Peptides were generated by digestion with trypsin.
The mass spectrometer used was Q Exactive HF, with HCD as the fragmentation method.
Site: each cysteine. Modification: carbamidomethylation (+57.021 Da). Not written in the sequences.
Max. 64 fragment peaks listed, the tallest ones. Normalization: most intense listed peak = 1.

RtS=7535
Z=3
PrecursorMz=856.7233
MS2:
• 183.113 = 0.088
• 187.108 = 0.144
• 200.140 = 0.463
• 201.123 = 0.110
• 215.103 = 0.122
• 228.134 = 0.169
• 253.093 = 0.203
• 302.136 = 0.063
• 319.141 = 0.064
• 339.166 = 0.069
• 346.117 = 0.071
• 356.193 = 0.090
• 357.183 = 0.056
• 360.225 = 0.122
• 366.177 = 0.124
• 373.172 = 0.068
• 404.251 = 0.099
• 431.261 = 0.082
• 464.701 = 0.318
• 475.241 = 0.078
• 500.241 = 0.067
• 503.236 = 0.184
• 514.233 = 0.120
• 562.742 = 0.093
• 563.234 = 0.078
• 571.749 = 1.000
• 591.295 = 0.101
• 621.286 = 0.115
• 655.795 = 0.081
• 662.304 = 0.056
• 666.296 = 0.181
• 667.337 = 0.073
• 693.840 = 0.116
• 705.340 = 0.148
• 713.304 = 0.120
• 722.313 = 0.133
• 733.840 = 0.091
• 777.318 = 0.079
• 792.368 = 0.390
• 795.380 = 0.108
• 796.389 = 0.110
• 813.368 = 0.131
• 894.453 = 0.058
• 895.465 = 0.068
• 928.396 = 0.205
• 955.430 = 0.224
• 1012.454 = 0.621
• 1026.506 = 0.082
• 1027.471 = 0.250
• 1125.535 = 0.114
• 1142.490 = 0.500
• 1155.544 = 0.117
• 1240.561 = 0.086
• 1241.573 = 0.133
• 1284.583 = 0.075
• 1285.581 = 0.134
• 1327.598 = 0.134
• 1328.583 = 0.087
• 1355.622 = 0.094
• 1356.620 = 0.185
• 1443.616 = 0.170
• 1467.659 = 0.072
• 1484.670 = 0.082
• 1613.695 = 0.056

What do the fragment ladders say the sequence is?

Precursor m/z = 856.7233, charge = 3+, neutral mass = 2567.148 Da.

Reading from the C-terminal end, the y series starts at water plus a proton (19.018):
y? 360.225: +341.207 = a stretch that the mass alone does not identify
y? 431.261: +71.036 = A
y? 591.295: +160.034 = C(+57.02)
y? 705.340: +114.045 = N
y? 792.368: +87.028 = S
y? 955.430: +163.062 = Y
y? 1012.454: +57.024 = G
y? 1125.535: +113.081 = L/I
y? 1240.561: +115.026 = D
y? 1327.598: +87.037 = S
MH+ exceeds the last y ion by 1240.56, corresponding to a stretch that the mass alone does not identify

b fragments, read from the N-terminus, starting with one proton (1.007):
b2 253.093: +252.086 = a gap that fits D + H (order open)
b3 366.177: +113.084 = L/I
b4 503.236: +137.059 = H
b5 666.296: +163.060 = Y
b6 813.368: +147.072 = F
b7 928.396: +115.028 = D
b8 1027.471: +99.075 = V
b9 1142.490: +115.019 = D
b10 1241.573: +99.083 = V
b12 1443.616: +202.043 = a gap that fits D + S (order open)

What the steps support is <gap 252.086>LHYFDVDVSDLGYSNCA<gap 341.207>; they leave the rest open. Leu and Ile weigh the same, so both are written L.

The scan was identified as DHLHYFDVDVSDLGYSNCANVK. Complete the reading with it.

252.086: DH, 252.086 by calculation
341.207: NVK, 341.206 by calculation
Calculated mass 2567.139 Da; observed 2567.148 Da.

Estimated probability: 99%
Ions assigned:
187.108	internal VS
215.103	internal DV
253.093	b2
302.136	internal DVS
346.117	internal NCA
360.225	y3
366.177	b3
373.172	internal SDLG
431.261	y4
464.701	b7++
475.241	a4
503.236	b4
514.233	b8++
562.742	b9-H2O++
571.749	b9++
591.295	y5
621.286	b10++
655.795	b11-H2O++
666.296	b5
705.340	y6
713.304	b12-H2O++
722.313	b12++
792.368	y7
813.368	b6
928.396	b7
955.430	y8
1012.454	y9
1027.471	b8
1125.535	y10
1142.490	b9
1240.561	y11
1241.573	b10
1284.583	p++
1327.598	y12
1328.583	b11
1443.616	b12